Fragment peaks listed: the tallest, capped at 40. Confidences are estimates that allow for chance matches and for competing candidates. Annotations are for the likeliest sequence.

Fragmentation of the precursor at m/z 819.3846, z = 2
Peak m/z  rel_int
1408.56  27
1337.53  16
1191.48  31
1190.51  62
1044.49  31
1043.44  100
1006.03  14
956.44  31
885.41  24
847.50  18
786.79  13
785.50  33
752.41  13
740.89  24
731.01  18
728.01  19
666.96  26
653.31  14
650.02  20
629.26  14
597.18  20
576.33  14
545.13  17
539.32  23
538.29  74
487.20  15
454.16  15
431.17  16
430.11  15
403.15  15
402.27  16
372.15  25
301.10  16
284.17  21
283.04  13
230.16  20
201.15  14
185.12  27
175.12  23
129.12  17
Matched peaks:
m/z 175.12: y1 +R
m/z 538.29: y4 +YSI
m/z 653.31: y5 +D
m/z 885.41: y7 +TM
m/z 956.44: y8 +A
m/z 1043.44: y9 +S
m/z 1190.51: y10 +F
m/z 1337.53: y11 +F
m/z 1408.56: y12 +A
m/z 230.16: b2 +QT
m/z 301.10: b3 +A
m/z 283.04: b3-H2O
m/z 284.17: b3-NH3
m/z 430.11: b4-H2O
m/z 431.17: b4-NH3
m/z 539.32: y4 M+1
m/z 1044.49: y9 M+1
m/z 1191.48: y10 M+1
Candidate: QTAFFSATMDYSIR (very high, 99%)
Calculated monoisotopic mass: 1636.7555 Da | Explained intensity: 58% | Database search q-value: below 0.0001 | Species: Trichodesmium erythraeum | Precursor neutral mass: 1636.755 Da | Stretches of unproven order: Q1-T2, T8-M9, Y11-I13

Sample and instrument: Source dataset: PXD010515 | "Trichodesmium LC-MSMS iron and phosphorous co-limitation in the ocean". The sample was obtained from Trichodesmium erythraeum IMS101. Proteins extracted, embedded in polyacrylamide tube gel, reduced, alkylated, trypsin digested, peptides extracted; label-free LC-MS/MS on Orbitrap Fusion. The sample: strain: IMS101. The proteins were cleaved with trypsin. Measurements were performed with Orbitrap Fusion as the instrument. The fragment scans are low resolution (about ±0.5 m/z).